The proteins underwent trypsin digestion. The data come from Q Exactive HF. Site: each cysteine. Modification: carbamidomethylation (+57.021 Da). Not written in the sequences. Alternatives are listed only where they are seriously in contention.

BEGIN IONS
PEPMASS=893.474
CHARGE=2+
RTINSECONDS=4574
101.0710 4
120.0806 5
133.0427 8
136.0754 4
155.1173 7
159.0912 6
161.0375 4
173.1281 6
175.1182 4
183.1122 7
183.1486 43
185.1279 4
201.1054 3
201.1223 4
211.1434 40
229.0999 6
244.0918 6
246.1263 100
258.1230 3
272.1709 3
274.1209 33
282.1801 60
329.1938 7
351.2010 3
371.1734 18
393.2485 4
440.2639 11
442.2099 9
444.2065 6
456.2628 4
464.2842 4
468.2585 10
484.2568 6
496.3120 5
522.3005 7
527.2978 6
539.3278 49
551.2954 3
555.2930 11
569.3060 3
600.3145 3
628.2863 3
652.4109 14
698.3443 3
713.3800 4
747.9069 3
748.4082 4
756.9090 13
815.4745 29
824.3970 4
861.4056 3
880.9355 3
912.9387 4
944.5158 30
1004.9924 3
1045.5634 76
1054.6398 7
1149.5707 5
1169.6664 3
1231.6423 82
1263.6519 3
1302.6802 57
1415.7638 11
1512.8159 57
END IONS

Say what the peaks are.
246.1263 [a(2)] | 1231.6423 [y(10)] | 1045.5634 [y(9)] | 282.1801 [int PLA] | 1512.8159 [y(13)] | 1302.6802 [y(11)] | 539.3278 [y(5)] | 183.1486 [int LP-CO] | 211.1434 [int LP] | 274.1209 [b(2)] | 944.5158 [y(8)] | 815.4745 [y(7)] | 371.1734 [b(3)] | 652.4109 [y(6)] | 756.9090 [y(13)++] | 555.2930 [b(5)] | 1415.7638 [y(12)] | 468.2585 [int PLAW] | 133.0427 [a(1)] | 522.3005 [y(5)-NH3] | 329.1938 [y(3)] | 527.2978 [a(5)] | 484.2568 [b(4)] | 159.0912 [Imm-W] | 748.4082 [y(13)-H2O++ 13C] | 456.2628 [a(4)] | 185.1279 [int LA] | 175.1182 [y(1)] | 136.0754 [Imm-Y] | 698.3443 [int PLAWTE] | 258.1230 [int AW] | 747.9069 [y(13)-H2O++] | 569.3060 [int PLAWT] | 272.1709 [y(2)]

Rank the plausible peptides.
CLPLAWTEYLPLGPR
Est. probability: 0.99

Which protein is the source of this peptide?
Uncharacterized protein LOC116303322 (LOC116303322, A0A6P8IPC8, Actinia tenebrosa), residues 145 to 159.

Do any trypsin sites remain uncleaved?
None present.

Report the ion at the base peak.
That's a(2) at m/z 246.1263, in other words the first 2 residues (CL), charge 1+, minus CO.